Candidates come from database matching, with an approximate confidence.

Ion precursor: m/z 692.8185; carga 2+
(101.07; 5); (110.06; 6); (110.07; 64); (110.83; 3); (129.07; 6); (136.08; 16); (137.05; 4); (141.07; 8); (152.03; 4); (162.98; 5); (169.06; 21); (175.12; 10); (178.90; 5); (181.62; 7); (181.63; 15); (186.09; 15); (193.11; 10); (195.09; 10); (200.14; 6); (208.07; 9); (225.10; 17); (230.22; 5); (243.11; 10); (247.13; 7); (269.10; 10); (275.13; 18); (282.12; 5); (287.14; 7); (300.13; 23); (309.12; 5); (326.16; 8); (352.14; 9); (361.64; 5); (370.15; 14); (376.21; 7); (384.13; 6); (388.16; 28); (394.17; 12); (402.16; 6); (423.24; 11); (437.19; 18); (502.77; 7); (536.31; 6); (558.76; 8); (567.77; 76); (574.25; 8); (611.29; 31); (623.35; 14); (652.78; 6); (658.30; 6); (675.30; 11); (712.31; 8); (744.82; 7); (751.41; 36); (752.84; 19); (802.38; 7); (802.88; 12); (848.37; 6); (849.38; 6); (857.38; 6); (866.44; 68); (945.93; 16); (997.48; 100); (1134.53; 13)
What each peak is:
175.12  y1
423.24  y3
623.35  y5
751.41  y6
376.21  y6^2
866.44  y7
997.48  y8
1134.53  y9
567.77  y9^2
611.29  y10^2
388.16  b3
558.76  y9-H2O^2
370.15  b3-H2O
225.10  int(SH)
384.13  int(HMD)
101.07  Imm-Q
110.07  Imm-H
136.08  Imm-Y
Leading candidate: YSHMDQSLFTR
How sure: confident
Modified residues: none; Formula: C60H89N17O19S; Calculated mass: 1383.6241 Da; Error: -1.2 ppm; Matched intensity: 56%; Bonds covered: 8 of 10; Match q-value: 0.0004; Observed mass: 1383.622 Da

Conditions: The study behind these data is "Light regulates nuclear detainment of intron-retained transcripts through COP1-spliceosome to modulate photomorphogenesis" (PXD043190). The biological material was derived from Arabidopsis thaliana. Sample details: genotype: DCS3 overexpression (HA tag); treatment: immunoprecipitation bait DCS3 (HA tag). Protease for the digest: trypsin. Note that the data were acquired on Orbitrap Fusion with HCD fragmentation.